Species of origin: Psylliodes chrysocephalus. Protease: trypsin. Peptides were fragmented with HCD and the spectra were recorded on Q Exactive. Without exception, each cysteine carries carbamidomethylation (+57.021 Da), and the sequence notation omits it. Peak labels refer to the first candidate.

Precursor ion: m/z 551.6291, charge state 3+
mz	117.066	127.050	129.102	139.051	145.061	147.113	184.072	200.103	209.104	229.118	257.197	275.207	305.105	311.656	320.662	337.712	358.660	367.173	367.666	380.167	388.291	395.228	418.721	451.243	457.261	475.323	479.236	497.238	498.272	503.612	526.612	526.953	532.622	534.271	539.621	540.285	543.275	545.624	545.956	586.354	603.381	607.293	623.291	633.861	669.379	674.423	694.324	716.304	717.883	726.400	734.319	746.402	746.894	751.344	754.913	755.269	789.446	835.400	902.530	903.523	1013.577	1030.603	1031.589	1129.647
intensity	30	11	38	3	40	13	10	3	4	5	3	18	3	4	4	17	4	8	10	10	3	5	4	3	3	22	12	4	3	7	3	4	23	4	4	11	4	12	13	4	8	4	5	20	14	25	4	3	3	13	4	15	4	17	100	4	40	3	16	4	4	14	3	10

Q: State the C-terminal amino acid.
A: Residue: lysine (K).

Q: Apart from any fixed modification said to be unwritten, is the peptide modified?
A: Negative.

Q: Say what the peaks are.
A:
y1: 147.113
y2: 275.207
y3: 388.291
y4: 475.323
y5: 603.381
y6: 674.423
y6(2+): 337.712
y7: 789.446
y7(2+): 395.228
y8: 902.530
y10: 1129.647
y11(2+): 633.861
y12(2+): 669.379
y13(2+): 726.400
y14(2+): 754.913
y14(3+): 503.612
y15(3+): 532.622
b2: 145.061
b7: 623.291
b8: 751.344
y1-18: 129.102
y2-18: 257.197
y5-17: 586.354
y13-17(2+): 717.883
y14-17(2+): 746.402
b2-18: 127.050
b3-18: 184.072
b8-17: 734.319
b8-18(2+): 367.173
b8-17(2+): 367.666
a2: 117.066
prec-18(3+): 545.624
prec-17(3+): 545.956
int AQ: 200.103
int AH: 209.104
int ID: 229.118
int GNAH: 380.167

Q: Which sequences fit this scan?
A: GSGNAHVQIDAQSIKK (0.99)